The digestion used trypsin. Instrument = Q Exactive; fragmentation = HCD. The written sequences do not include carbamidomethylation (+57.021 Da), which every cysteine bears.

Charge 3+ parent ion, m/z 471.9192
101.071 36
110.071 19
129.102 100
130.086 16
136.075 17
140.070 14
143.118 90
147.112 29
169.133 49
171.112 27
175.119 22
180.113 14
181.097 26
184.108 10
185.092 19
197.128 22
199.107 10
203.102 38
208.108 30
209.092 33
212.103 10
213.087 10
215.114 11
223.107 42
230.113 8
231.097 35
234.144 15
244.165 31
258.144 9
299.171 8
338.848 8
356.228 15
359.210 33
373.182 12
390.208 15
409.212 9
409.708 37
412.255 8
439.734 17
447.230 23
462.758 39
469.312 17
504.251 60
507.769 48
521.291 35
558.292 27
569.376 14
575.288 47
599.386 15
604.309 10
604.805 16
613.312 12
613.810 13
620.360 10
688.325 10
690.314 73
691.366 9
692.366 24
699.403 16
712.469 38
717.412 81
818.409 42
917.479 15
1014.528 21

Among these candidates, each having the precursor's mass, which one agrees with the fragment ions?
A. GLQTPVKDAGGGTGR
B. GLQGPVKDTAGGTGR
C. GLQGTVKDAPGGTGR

A; GLQTPVKDAGGGTGR.

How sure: firm
What each peak is: 175.119 (y1), 390.208 (y4), 447.230 (y5), 504.251 (y6), 575.288 (y7), 690.314 (y8), 818.409 (y9), 409.708 (y9++), 917.479 (y10), 1014.528 (y11), 507.769 (y11++), 558.292 (y12++), 171.112 (b2), 299.171 (b3), 215.114 (y2-NH3), 373.182 (y4-NH3), 613.312 (y13-H2O++), 613.810 (y13-NH3++), 143.118 (a2), 101.071 (imm Q)